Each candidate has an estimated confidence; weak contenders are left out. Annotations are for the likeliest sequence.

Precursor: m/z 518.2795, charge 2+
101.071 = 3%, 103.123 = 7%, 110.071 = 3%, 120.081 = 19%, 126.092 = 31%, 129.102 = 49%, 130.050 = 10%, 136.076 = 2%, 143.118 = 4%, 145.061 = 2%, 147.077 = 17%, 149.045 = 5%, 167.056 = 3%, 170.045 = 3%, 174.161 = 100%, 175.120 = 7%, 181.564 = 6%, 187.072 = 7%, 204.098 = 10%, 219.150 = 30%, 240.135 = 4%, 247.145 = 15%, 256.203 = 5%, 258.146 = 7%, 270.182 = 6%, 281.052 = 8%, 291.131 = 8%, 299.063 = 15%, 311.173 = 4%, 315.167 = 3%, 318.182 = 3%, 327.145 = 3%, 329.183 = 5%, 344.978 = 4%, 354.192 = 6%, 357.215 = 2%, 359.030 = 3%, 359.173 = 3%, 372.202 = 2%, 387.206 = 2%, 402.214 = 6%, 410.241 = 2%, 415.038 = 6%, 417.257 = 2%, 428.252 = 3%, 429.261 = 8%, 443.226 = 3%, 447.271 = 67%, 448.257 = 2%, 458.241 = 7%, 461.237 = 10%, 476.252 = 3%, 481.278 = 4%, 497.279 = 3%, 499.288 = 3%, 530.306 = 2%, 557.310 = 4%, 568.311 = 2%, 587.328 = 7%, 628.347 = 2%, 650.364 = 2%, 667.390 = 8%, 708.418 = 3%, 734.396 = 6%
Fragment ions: y1 +Q = 147.077; y2 +G = 204.098; y3 +S = 291.131; y4 +K[Acetyl] = 461.237; b2 +VF = 247.145; b3 +A = 318.182; b5 +GT = 476.252; y1-NH3 = 130.050; y2-NH3 = 187.072; y4-H2O = 443.226; b5-H2O = 458.241; b6-H2O = 557.310; a2 = 219.150; a5 = 448.257; internal GTV-H2O = 240.135; internal GTV = 258.146; internal K[Acetyl]SG = 315.167; internal AGTV = 329.183; internal VK[Acetyl]S = 357.215; internal GTVK[Acetyl] = 428.252; Imm-Q = 101.071; Imm-F = 120.081; Imm-K(ac)-NH3 = 126.092; Imm-K(ac) = 143.118
Peptide: VFAGTVK[Acetyl]SGQ [0.99]
Modifications: acetylation on K7 | Chemical formula: C46H74N12O15 | Theoretical neutral mass: 1034.5397 Da | Matched intensity: 36% | Bonds covered: 7 of 9 | Species: Saccharomyces cerevisiae | Cleavage: one end was not made by the enzyme

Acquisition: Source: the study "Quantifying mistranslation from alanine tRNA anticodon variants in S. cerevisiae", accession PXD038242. This sample is of Saccharomyces cerevisiae origin. Sample details: material: cells; medium: medium lacking leucine and uracil. Cleaved with trypsin. For these measurements the instrument was Orbitrap Eclipse and fragmentation was done by HCD.